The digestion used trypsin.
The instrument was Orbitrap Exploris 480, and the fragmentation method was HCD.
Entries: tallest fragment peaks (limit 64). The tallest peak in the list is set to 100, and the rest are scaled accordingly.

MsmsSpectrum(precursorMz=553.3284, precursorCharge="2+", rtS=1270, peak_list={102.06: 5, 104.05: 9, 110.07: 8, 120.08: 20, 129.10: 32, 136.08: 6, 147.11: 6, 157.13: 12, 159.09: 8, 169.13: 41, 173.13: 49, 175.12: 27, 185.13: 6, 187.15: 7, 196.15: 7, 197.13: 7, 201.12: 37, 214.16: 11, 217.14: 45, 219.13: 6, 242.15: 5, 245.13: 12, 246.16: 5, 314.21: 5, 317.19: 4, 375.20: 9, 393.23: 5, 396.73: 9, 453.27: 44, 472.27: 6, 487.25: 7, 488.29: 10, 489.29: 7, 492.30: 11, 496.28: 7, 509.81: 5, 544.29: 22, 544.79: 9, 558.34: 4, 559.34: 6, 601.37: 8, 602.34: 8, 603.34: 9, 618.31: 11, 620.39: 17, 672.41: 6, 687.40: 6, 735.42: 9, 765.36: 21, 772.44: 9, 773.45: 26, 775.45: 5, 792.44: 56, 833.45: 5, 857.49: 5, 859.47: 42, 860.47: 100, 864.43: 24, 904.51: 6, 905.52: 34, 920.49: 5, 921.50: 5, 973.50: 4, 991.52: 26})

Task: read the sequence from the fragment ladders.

Precursor m/z 553.3284, charge 2+, neutral mass 1104.642 Da.

y ladder, starting at 19.018 for water plus a proton, read from the C-terminus:
y1 175.12: +156.10 = R
y2 246.16: +71.04 = A
y3 393.23: +147.07 = F
y4 492.30: +99.07 = V
y5 620.39: +128.09 = K
y6 735.42: +115.03 = D
y7 792.44: +57.02 = G
y8 905.52: +113.08 = L/I
Subtracting the last y ion from MH+: 200.13 = a gap that fits L/I + S, or T + V (order open)

Start at 1.007 (a proton) and follow the b series from the N-terminus:
b2 201.12: +200.11 = a gap that fits L/I + S, or T + V (order open)
b3 314.21: +113.09 = L/I

Partial sequence: <gap 200.11>LGDKVFAR. Each L may be isoleucine.

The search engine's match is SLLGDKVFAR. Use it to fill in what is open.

The gap of 200.11 is SL, calculated 200.116.
Calculated mass 1104.629 Da; observed 1104.642 Da.

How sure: high, 99%
Fragment matches: y1+ (175.12); y2+ (246.16); y3+ (393.23); y4+ (492.30); y5+ (620.39); y6+ (735.42); y7+ (792.44); y7++ (396.73); y8+ (905.52); y8++ (453.27); y9++ (509.81); b2+ (201.12); b3+ (314.21); a2+ (173.13); immonium F (120.08)
Apparently also in the isolation window: QIVFNEEAR, charge 2, m/z 553.29; its peaks: b2+ (242.15); b4+ (488.29); b5+ (602.34); y6+ (765.36); y7+ (864.43)